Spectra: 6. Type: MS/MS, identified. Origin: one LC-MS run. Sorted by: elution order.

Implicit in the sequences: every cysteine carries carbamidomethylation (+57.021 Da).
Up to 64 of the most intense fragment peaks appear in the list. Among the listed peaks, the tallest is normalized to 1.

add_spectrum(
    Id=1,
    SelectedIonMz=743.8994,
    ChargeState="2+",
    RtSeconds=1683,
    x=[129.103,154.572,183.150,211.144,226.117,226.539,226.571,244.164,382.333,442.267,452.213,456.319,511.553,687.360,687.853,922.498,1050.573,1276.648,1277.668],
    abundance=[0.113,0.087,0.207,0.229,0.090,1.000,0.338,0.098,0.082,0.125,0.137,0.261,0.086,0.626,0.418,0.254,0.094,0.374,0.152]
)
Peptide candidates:
1. IPPEGAPPAGSAPTPK (prob. 90%)
Bonds covered: 6 of 15; Measured neutral mass: 1485.784 Da
Ion assignments: y1-H2O+ = 129.103, a2+ = 183.150, b2+ = 211.144, int. GAP = 226.117, y2+ = 244.164, y4+ = 442.267, int. PPEGA = 452.213, y15++ = 687.360, y10+ = 922.498, y12+ = 1050.573, y14+ = 1276.648

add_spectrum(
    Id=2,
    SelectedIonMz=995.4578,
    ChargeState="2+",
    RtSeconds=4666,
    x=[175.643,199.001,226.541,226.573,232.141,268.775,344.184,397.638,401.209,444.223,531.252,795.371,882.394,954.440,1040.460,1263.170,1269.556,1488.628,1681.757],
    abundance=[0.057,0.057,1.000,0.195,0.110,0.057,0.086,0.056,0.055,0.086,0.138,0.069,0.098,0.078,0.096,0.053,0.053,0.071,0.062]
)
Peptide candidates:
1. [+42.0106]-TSIGTGYDLSASTYSPDGR (prob. 90%)
Bonds covered: 8 of 18; Measured neutral mass: 1988.901 Da
Ion assignments: y2+ = 232.141, b3+ = 344.184, b4+ = 401.209, y4+ = 444.223, y5+ = 531.252, y7+ = 795.371, y8+ = 882.394, y10+ = 1040.460

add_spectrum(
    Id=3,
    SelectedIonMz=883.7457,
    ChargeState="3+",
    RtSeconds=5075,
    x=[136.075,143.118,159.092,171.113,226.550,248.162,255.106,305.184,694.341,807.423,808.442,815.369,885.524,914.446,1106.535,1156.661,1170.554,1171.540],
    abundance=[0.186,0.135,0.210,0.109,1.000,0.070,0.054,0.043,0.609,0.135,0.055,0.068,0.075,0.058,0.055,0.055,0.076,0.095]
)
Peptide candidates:
1. AVWSGGQEVLAM[+15.9949]AYDTM[+15.9949]IPGYETK (prob. 90%)
Bonds covered: 6 of 23; Measured neutral mass: 2648.215 Da
Ion assignments: imm(Y) = 136.075, a2+ = 143.118, imm(W) = 159.092, b2+ = 171.113, y2+ = 248.162, y6+ = 694.341, y7+ = 807.423, b8+ = 815.369, b9+ = 914.446, y10-CH4SO+ = 1106.535

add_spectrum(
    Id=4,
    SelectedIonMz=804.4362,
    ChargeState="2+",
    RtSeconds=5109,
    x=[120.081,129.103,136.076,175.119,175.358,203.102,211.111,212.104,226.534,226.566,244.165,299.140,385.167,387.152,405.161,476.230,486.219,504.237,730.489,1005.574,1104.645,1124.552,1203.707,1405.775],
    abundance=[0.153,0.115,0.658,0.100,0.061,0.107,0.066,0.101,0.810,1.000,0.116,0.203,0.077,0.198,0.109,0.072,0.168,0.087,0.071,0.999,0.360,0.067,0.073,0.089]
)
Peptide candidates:
1. TTDSVVPSTFLTALR (prob. 90%)
Bonds covered: 5 of 14; Measured neutral mass: 1606.858 Da
Ion assignments: imm(F) = 120.081, y1+ = 175.119, b2+ = 203.102, b4-H2O+ = 387.152, b4+ = 405.161, b5-H2O+ = 486.219, b5+ = 504.237, y9+ = 1005.574, y10+ = 1104.645, y11+ = 1203.707, y13+ = 1405.775

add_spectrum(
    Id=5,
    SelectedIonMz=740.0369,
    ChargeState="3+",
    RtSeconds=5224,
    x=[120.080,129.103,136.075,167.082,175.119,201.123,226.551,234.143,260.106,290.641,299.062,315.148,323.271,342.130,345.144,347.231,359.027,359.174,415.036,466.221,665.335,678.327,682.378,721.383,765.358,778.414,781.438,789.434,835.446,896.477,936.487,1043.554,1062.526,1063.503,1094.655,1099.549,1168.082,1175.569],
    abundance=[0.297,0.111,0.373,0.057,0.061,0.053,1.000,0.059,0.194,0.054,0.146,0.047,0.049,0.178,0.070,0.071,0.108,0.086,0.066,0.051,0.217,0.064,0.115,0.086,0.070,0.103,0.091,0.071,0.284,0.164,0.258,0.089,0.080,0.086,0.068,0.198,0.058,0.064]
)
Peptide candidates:
1. MQVFATSPSAVYTGIGNAFTR (prob. 99%)
Bonds covered: 10 of 20; Measured neutral mass: 2217.089 Da
Ion assignments: imm(F) = 120.080, imm(Y) = 136.075, y1+ = 175.119, b2+ = 260.106, b3+ = 359.174, y6+ = 665.335, b6+ = 678.327, b7+ = 765.358, y7+ = 778.414, y8+ = 835.446, y9+ = 936.487, y10+ = 1099.549

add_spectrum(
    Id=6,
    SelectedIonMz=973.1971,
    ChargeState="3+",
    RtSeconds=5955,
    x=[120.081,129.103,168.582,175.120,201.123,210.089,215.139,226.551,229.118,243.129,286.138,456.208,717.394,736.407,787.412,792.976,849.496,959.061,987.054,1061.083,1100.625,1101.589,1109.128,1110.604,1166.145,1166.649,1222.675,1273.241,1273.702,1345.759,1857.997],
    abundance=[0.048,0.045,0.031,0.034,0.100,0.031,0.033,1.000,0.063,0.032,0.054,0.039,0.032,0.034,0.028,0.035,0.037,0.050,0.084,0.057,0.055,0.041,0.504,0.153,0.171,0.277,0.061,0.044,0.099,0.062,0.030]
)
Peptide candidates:
1. DLGSTLNPFGAFLLLQGLETLSLRGER (prob. 90%)
Bonds covered: 11 of 26; Measured neutral mass: 2916.569 Da
Ion assignments: imm(F) = 120.081, y1+ = 175.120, a2+ = 201.123, int. TL = 215.139, b2+ = 229.118, b3+ = 286.138, b5-H2O+ = 456.208, y6+ = 717.394, y13++ = 736.407, y15++ = 849.496, y18++ = 987.054, y20-NH3++ = 1100.625, y20++ = 1109.128, y21++ = 1166.145, y21++ isotope = 1166.649, y22++ = 1222.675, b18+ = 1857.997

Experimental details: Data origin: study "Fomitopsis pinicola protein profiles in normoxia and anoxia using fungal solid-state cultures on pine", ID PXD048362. In terms of species, the sample is from Fomitopsis pinicola. Protease: trypsin. Data acquired on Orbitrap Exploris 480.